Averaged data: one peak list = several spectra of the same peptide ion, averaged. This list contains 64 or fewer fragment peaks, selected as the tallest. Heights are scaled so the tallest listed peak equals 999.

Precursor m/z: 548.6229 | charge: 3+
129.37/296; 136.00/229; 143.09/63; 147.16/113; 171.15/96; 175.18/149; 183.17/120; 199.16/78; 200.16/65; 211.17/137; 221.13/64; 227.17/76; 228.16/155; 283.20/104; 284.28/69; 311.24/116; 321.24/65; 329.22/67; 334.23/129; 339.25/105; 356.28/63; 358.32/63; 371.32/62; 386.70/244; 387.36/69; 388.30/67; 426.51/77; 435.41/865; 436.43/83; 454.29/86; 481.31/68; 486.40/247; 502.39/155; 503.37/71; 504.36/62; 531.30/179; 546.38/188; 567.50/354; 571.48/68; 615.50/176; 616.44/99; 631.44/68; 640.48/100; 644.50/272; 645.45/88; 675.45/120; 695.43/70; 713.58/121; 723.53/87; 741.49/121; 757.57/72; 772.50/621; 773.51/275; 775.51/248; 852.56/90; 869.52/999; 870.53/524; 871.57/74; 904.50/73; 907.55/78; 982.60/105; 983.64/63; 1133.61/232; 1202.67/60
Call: IGGTIGYLPPESFHR, probability 0.99
PTMs: none | Share of listed intensity explained: 49%
Assignments:
129.37/296 n/a; 136.00/229 n/a; 143.09/63 n/a; 147.16/113 n/a; 171.15/96 b2; 175.18/149 y1; 183.17/120 n/a; 199.16/78 n/a; 200.16/65 n/a; 211.17/137 n/a; 221.13/64 n/a; 227.17/76 n/a; 228.16/155 b3; 283.20/104 n/a; 284.28/69 n/a; 311.24/116 b4-H2O; 321.24/65 n/a; 329.22/67 b4; 334.23/129 n/a; 339.25/105 n/a; 356.28/63 n/a; 358.32/63 n/a; 371.32/62 n/a; 386.70/244 y6^2; 387.36/69 n/a; 388.30/67 n/a; 426.51/77 n/a; 435.41/865 y7^2; 436.43/83 n/a; 454.29/86 n/a; 481.31/68 b6-H2O; 486.40/247 n/a; 502.39/155 n/a; 503.37/71 n/a; 504.36/62 n/a; 531.30/179 n/a; 546.38/188 y4; 567.50/354 n/a; 571.48/68 n/a; 615.50/176 n/a; 616.44/99 n/a; 631.44/68 n/a; 640.48/100 n/a; 644.50/272 n/a; 645.45/88 n/a; 675.45/120 y5; 695.43/70 n/a; 713.58/121 n/a; 723.53/87 n/a; 741.49/121 n/a; 757.57/72 n/a; 772.50/621 y6; 773.51/275 y6 M+1; 775.51/248 b8; 852.56/90 n/a; 869.52/999 y7; 870.53/524 y7 M+1; 871.57/74 n/a; 904.50/73 n/a; 907.55/78 n/a; 982.60/105 y8; 983.64/63 y8 M+1; 1133.61/232 n/a; 1202.67/60 y10

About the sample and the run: Organism: Zea mays. Fragmentation by HCD. The fragment scans are low resolution (about ±0.5 m/z).